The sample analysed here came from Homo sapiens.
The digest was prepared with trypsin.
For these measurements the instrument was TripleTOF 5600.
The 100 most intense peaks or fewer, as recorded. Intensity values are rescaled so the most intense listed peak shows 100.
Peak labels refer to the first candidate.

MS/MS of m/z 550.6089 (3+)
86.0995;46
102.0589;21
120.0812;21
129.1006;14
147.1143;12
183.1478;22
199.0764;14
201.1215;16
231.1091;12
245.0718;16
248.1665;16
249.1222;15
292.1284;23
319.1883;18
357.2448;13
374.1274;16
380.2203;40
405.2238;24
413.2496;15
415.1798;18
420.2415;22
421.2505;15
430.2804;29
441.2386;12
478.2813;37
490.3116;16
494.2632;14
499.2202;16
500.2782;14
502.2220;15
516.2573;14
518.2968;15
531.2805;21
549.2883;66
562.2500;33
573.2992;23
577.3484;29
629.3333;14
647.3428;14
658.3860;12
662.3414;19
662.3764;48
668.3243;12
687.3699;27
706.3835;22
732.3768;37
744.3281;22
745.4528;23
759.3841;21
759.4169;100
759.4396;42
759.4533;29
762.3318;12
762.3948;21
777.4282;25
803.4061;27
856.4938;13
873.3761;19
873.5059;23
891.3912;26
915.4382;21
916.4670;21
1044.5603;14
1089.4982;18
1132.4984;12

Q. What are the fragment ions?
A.
y7: 759.4169
y6: 662.3764
imm. L/I: 86.0995
y7²⁺: 380.2203
internal-SFG: 292.1284
y4: 420.2415
y5-H2O: 531.2805
imm. F: 120.0812
internal-GLED: 415.1798
b2: 201.1215
b5: 518.2968
b5-H2O: 500.2782
b6-H2O: 629.3333
b6: 647.3428
internal-PLET: 441.2386
y1: 147.1143

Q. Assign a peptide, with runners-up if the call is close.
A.
1. LSFGLEDEPLETATK (0.99)

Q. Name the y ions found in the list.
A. y1, y4, y6 and y7.

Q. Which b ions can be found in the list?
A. b2, b5 and b6.

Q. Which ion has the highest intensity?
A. Peak m/z 759.4169 -> y7: the last 7 residues (PLETATK), charge 1+.